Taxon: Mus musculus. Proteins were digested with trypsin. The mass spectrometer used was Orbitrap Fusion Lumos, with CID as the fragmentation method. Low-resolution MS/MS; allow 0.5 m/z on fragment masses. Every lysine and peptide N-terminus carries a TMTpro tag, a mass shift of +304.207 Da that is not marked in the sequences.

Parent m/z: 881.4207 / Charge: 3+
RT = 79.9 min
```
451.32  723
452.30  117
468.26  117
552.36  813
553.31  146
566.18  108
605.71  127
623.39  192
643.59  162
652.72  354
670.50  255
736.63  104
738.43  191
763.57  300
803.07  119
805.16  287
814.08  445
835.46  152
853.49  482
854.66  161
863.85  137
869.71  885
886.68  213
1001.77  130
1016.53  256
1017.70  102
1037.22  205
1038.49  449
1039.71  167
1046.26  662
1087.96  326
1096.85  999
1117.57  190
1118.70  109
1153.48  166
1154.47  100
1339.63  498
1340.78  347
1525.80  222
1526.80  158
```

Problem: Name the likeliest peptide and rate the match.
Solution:
  YANDNGVDGEWTYDDATK	very strong, 99%

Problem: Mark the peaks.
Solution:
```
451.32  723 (y1)
452.30  117 (y1 13C)
468.26  117 (b1)
552.36  813 (y2)
553.31  146 (y2 13C)
566.18  108 (?)
605.71  127 (b9++)
623.39  192 (y3)
643.59  162 (?)
652.72  354 (?)
670.50  255 (b10++)
736.63  104 (?)
738.43  191 (y4)
763.57  300 (b11++)
803.07  119 (y11++)
805.16  287 (b12-H2O++)
814.08  445 (b12++)
835.46  152 (y5-H2O)
853.49  482 (y5)
854.66  161 (y5 13C)
863.85  137 (?)
869.71  885 (?)
886.68  213 (b13-H2O++)
1001.77  130 (?)
1016.53  256 (y6)
1017.70  102 (y6 13C)
1037.22  205 (b16-H2O++)
1038.49  449 (b7)
1039.71  167 (?)
1046.26  662 (b16++)
1087.96  326 (y17++)
1096.85  999 (b17++)
1117.57  190 (y7)
1118.70  109 (y7 13C)
1153.48  166 (b8)
1154.47  100 (b8 13C)
1339.63  498 (b10)
1340.78  347 (b10 13C)
1525.80  222 (b11)
1526.80  158 (b11 13C)
```

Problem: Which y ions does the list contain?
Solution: y1, y2, y3, y4, y5, y6, y7, y11 and y17.